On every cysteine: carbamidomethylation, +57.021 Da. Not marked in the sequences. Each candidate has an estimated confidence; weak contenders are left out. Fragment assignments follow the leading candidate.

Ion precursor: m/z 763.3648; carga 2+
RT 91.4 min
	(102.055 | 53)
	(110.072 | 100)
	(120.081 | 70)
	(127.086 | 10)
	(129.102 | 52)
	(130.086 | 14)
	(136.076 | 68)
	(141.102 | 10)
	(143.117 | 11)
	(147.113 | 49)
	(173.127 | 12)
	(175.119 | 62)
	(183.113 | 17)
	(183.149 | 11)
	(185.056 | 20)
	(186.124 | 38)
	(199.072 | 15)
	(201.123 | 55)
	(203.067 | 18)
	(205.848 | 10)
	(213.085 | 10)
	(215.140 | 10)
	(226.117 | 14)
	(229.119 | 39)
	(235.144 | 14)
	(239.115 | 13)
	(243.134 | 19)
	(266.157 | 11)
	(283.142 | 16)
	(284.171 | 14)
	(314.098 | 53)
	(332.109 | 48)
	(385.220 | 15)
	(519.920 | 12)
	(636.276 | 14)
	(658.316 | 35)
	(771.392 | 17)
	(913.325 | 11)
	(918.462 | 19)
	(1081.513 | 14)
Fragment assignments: y1 +K (147.113); y2 +H (284.171); y3 +T (385.220); y6 +GTD (658.316); y7 +L (771.392); y8 +F (918.462); y9 +Y (1081.513); b2 +DS (203.067); b3 +E (332.109); y1-H2O (129.102); y1-NH3 (130.086); b2-H2O (185.056); b3-H2O (314.098); int(EL-CO) (215.140); int(TH) (239.115); int(EL) (243.134); imm(E) (102.055); imm(H) (110.072); imm(F) (120.081); imm(Y) (136.076)
Peptide call: DSELYFLGTDTHK, almost certain, 99%
Mods: none
Molecular formula: C68H100N16O24
Backbone bonds with an ion: 9 of 12
From protein: HMG domain-containing protein 4 (HMGXB4, Q9UGU5)
Location: 61-73
Taxon: Homo sapiens

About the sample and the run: The sample was sourced from Homo sapiens. Experimental condition: strain: primary human umbilical vein endothelial cells (HUVEC); material: cells; extract: nuclear protein fraction; treatment: untreated control; method: Q Exactive, data-dependent label-free. Digestion of the proteins employed trypsin. Fragmentation was done with HCD.